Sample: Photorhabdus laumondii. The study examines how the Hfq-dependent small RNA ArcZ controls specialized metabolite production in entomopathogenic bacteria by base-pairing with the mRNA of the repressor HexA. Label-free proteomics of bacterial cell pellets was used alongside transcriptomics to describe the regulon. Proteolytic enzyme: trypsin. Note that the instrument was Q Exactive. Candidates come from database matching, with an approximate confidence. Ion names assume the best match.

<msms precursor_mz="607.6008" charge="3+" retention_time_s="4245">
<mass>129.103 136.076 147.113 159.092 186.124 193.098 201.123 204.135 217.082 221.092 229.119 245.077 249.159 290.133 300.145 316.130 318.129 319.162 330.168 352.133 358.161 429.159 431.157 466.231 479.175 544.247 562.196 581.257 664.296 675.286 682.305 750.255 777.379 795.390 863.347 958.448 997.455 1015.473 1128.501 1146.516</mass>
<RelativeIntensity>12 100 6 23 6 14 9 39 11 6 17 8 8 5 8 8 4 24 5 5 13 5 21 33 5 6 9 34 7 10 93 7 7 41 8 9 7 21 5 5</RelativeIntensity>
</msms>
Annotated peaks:
129.10 y1-H2O
136.08 immonium Y
147.11 y1
159.09 immonium W
186.12 y2-H2O
193.10 int GY-CO
201.12 a2
204.14 y2
217.08 int TD
221.09 int GY
229.12 b2
245.08 int DE
290.13 int WM-CO
316.13 int EW
318.13 int WM
319.16 y3
330.17 a3
352.13 int MGY
358.16 b3
431.16 int DEW
466.23 y4
479.18 int TDFD
562.20 int DEWM
581.26 y5
664.30 y6-H2O
675.29 b5
682.31 y6
777.38 y7-H2O
795.39 y7
863.35 b7
958.45 y8
997.46 y9-H2O
1015.47 y9
1128.50 y10-H2O
1146.52 y10
Best match: IDEWMMGYLTDFDGK (secure, 99%)
Precursor mass error: +0.5 ppm
Share of listed intensity explained: 95%
Cleavages seen: 12 of 14
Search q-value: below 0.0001
Protein's organism: Photorhabdus laumondii
Residues whose order the peaks leave open: I1-D2, W4-M5